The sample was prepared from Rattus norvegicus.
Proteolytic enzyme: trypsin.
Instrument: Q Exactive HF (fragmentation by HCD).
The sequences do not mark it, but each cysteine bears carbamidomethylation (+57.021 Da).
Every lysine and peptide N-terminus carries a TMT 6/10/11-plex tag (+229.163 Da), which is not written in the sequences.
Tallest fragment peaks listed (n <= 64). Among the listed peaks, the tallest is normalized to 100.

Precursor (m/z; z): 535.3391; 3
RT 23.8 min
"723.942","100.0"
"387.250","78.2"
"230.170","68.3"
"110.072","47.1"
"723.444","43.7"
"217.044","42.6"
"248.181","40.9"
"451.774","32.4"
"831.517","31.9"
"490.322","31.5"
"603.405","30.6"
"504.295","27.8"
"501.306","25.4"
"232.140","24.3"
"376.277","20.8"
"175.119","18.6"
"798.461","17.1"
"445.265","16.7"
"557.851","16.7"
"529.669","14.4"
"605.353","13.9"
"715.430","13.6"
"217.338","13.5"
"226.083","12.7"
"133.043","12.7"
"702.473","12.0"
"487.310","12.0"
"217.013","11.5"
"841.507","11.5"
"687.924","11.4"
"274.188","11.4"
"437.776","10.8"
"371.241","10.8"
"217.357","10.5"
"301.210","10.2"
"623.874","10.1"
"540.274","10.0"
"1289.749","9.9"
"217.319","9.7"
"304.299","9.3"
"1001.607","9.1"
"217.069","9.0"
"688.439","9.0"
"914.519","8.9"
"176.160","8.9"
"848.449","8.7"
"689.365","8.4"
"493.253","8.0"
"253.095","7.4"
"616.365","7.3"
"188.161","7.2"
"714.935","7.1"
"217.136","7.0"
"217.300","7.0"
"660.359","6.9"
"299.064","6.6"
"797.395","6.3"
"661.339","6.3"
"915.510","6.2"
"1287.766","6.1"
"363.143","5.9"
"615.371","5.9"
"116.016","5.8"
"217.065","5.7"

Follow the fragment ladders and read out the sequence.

The precursor m/z of 535.3391 at charge 3+ translates to a neutral mass of 1602.995 Da.

y series | from C-terminus | start H2O + H+ (19.018):
y1 376.277: +357.259 = K(+229.16)
y2 490.322: +114.045 = N
y3 603.405: +113.083 = L/I
y4 702.473: +99.068 = V
y5 831.517: +129.044 = E
From the final y ion to the full peptide (MH+): 772.49 = perhaps K(+229.16) + W, after taking off the terminal +229.16 (order unknown)

b ladder, starting at 1.007 for a proton, read from the N-terminus:
b1 301.210: +300.203 = A with the terminal +229.16
b(n) 1001.607: +700.397 = a gap, not read here
The last b ion falls 584.39 short of MH+ minus water, which corresponds to a gap, not read here

Given the precursor mass, the b ion at 301.210 and the y ion at 831.517 break bonds that are 472.28 apart: perhaps D + K(+229.16) (order unknown)

Putting the steps together: A<472.28>EVLNK. This is not a full sequence. Leu and Ile weigh the same, so both are written L.

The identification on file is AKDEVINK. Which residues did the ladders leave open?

- K(+229.16)D: calculated 472.285, observed 472.28
Its calculated mass is 1602.991 Da, and the precursor gives 1602.995.

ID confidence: 99%
Annotated peaks:
- 230.17: cleaved tag
- 301.21: b1
- 376.28: y1
- 387.25: b3++
- 451.77: b4++
- 490.32: y2
- 501.31: b5++
- 529.67: prec-NH3+++
- 557.85: b6++
- 603.41: y3
- 702.47: y4
- 831.52: y5
- 1001.61: b5